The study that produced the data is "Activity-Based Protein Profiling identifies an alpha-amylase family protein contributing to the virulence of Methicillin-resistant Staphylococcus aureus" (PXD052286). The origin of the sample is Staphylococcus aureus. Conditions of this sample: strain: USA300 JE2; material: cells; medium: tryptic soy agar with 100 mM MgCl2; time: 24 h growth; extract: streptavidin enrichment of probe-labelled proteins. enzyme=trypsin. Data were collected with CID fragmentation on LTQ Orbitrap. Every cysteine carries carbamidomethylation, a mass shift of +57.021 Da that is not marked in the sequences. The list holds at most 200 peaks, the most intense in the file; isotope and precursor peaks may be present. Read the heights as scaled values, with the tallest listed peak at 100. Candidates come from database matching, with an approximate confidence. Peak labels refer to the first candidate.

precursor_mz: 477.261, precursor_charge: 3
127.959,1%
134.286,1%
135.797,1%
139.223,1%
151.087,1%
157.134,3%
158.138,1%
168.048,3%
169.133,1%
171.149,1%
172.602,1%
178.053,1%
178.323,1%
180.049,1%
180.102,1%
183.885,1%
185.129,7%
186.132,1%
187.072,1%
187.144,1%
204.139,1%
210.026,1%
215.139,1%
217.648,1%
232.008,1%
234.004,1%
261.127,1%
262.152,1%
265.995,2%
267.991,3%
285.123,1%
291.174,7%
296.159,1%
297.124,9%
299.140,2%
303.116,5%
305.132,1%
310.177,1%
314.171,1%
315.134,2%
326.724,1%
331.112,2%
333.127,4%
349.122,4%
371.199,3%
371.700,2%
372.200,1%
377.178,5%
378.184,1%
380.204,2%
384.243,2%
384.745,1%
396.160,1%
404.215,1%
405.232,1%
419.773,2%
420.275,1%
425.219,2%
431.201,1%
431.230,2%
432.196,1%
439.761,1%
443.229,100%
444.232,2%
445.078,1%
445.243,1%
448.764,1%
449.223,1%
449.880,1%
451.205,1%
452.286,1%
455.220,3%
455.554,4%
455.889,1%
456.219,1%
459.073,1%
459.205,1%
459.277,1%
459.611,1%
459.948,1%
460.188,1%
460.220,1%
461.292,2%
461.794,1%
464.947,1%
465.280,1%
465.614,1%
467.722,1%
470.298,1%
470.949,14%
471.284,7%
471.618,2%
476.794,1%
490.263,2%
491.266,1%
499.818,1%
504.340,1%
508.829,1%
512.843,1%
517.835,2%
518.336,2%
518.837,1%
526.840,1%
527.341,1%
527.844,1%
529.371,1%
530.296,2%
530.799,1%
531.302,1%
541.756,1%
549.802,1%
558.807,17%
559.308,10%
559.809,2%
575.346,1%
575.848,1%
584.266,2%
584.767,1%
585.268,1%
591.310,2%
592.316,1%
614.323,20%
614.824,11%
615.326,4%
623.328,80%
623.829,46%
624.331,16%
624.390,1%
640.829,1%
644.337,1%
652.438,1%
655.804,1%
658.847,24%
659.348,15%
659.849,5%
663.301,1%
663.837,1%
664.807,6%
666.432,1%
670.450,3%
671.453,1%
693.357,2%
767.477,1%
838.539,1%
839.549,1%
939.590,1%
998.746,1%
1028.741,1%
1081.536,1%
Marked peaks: 623.328 y11(2+), 623.829 y11(2+) M+1, 658.847 y12(2+), 614.323 y11-H2O(2+), 558.807 y10(2+), 624.331 y11(2+) M+2, 659.348 y12(2+) M+1, 614.824 y11-H2O(2+) M+1, 559.308 y10(2+) M+1, 185.129 b2, 659.849 y12(2+) M+2, 615.326 y11-H2O(2+) M+2, 157.134 a2, 559.809 y10(2+) M+2, 384.243 y7(2+), 530.296 y9(2+), 314.171 b3, 767.477 y7, 384.745 y7(2+) M+1, 530.799 y9(2+) M+1, 448.764 y8(2+), 666.432 y6, 529.371 y5, 296.159 b3-H2O, 531.302 y9(2+) M+2, 439.761 y8-H2O(2+), 663.301 b6, 549.802 y10-H2O(2+), 451.205 b8(2+), 186.132 b2 M+1, 187.072 internal EG, 158.138 a2 M+1
Peptide matches:
1. LAEGYETHLVGIK (confidence 90%)
Modified residues: none
Formula: C65H104N16O20
Calculated monoisotopic mass: 1428.7613 Da
Explained intensity: 51%
Bond coverage: 8 of 12
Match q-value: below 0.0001